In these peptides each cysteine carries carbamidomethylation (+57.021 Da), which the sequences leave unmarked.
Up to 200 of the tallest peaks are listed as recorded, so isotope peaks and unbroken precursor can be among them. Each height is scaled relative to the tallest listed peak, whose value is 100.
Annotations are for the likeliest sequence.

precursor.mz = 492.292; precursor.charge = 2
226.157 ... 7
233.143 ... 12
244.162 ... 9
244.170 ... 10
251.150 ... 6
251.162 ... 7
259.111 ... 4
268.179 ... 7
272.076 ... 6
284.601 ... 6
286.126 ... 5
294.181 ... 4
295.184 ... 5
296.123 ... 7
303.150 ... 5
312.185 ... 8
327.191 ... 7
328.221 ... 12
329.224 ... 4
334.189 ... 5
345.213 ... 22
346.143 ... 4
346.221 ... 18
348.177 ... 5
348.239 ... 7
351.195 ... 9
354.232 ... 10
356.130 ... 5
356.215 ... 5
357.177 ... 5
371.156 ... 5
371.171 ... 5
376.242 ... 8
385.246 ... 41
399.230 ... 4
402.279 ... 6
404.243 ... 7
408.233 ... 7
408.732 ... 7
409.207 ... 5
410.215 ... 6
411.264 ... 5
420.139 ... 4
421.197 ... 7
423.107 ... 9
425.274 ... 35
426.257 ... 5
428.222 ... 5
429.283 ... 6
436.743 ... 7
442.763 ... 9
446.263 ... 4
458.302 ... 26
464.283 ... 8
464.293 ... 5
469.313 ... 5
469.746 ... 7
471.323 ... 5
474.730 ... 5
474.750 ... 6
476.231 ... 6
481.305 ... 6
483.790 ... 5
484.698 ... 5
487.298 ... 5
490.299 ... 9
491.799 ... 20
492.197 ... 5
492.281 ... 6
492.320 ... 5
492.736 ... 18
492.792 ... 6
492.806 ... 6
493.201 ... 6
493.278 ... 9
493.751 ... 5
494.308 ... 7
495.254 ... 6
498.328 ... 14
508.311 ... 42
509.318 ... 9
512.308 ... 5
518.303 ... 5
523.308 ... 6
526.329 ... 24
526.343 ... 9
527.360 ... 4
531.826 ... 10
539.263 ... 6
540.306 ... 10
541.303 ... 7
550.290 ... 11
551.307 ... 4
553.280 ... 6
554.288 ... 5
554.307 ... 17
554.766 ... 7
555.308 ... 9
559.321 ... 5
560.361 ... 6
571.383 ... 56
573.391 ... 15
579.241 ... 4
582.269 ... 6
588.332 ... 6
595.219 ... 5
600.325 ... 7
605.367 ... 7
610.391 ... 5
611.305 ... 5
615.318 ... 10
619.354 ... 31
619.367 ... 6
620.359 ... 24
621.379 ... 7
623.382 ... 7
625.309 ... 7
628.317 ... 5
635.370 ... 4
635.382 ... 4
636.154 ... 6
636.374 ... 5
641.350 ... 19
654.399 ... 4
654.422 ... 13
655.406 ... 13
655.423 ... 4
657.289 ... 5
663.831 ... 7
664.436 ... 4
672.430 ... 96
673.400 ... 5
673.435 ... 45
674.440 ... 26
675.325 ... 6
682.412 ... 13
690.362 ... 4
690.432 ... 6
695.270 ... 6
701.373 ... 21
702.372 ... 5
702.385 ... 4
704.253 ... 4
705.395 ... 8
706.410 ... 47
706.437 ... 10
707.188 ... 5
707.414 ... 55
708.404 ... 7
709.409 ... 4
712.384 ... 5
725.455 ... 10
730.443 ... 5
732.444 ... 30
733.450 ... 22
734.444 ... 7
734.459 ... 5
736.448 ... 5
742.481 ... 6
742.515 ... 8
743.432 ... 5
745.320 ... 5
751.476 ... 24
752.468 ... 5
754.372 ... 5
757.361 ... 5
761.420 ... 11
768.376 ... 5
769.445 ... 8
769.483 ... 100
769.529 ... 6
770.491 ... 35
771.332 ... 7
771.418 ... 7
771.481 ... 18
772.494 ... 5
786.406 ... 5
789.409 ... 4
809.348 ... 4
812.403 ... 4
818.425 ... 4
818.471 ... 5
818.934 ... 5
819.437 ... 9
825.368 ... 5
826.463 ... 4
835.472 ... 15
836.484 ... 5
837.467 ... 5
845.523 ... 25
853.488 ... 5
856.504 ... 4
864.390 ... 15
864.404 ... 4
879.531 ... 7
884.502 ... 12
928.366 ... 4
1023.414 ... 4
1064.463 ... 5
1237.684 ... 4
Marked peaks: 226.157 y2-H2O, 244.162 y2, 345.213 y3, 376.242 y7-H2O(2+), 385.246 y7(2+), 425.274 PTIL internal, 442.763 y8(2+), 458.302 y4, 571.383 y5, 654.422 y6-H2O, 655.406 y6-NH3, 655.423 y6-H2O M+1, 672.430 y6, 673.435 y6 M+1, 674.440 y6 M+2, 751.476 y7-H2O, 769.483 y7, 770.491 y7 M+1, 837.467 b8, 884.502 y8
Sequence: VDPTILTPK (secure, 99%)
Elemental formula: C45H78N10O14; Monoisotopic mass: 982.5699 Da; Matched intensity: 29%; Backbone bonds with an ion: 8 of 8; Measured neutral mass: 982.569 Da; Order not shown by the fragments: none

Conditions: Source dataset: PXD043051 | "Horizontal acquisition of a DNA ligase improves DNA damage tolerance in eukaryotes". Source species: Adineta vaga. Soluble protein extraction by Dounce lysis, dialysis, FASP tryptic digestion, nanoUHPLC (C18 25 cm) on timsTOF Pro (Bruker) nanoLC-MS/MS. Sample details: material: whole animal soluble protein extract. enzyme=trypsin. Acquisition instrument: timsTOF Pro.